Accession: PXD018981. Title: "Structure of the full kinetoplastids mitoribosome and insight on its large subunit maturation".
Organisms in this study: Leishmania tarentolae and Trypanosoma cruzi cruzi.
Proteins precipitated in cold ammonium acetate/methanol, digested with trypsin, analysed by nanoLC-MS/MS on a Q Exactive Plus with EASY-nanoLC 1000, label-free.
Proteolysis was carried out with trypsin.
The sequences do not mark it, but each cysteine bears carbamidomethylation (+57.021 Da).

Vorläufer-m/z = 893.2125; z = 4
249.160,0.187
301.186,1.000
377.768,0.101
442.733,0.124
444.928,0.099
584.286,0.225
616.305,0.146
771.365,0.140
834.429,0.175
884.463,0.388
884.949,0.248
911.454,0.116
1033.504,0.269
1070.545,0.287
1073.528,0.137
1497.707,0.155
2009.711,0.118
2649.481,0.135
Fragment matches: 249.160 [a2]; 301.186 [y3]; 442.733 [y8++]; 584.286 [int. PMQQV]; 616.305 [b10++]; 771.365 [b13-NH3++]; 884.463 [y8]; 884.949 [b15++]; 1033.504 [b8]; 1070.545 [y9]
Proposed sequence: YLDKQFTHPTEPTPIYNVNKLWPMQQVPGK (0.60)
Observed mass: 3568.821 Da